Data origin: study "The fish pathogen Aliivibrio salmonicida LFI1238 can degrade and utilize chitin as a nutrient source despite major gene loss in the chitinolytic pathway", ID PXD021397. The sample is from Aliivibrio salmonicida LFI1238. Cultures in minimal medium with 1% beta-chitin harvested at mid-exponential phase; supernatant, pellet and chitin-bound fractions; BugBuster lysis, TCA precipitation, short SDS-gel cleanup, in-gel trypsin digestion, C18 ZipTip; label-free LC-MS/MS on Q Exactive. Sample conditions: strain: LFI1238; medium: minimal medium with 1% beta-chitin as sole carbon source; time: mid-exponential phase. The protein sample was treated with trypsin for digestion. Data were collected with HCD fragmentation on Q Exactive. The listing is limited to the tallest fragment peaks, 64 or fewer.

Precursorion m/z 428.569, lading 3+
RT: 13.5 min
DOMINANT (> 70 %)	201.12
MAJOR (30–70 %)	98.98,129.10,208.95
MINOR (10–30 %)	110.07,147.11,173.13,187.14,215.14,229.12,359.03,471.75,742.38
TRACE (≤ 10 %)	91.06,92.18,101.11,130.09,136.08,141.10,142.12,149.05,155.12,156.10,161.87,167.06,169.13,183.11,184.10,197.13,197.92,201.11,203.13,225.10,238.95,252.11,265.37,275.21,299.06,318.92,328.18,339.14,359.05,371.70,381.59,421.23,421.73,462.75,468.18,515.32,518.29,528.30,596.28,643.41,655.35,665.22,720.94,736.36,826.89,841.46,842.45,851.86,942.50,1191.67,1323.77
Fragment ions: 147.11 (y1); 275.21 (y2); 518.29 (y4); 655.35 (y5); 328.18 (y5^2); 742.38 (y6); 371.70 (y6^2); 841.46 (y7); 421.23 (y7^2); 942.50 (y8); 471.75 (y8^2); 528.30 (y9^2); 229.12 (b2); 129.10 (y1-18); 130.09 (y1-17); 462.75 (y8-18^2); 201.12 (a2); 339.14 (SHN internal); 468.18 (SHNE internal); 101.11 (imm(K)); 110.07 (imm(H))
Candidates, best first: {"DLITVSHNEKK": "secure, 99%"}
Modifications: none; Chemical formula: C55H94N16O19; Monoisotopic mass: 1282.6881 Da; Intensity explained: 47%; Bonds covered: 8 of 10; Protein: Lipoprotein (VSAL_II0370, B6EQZ4); Order taken from the database: D1-L2, N8-E9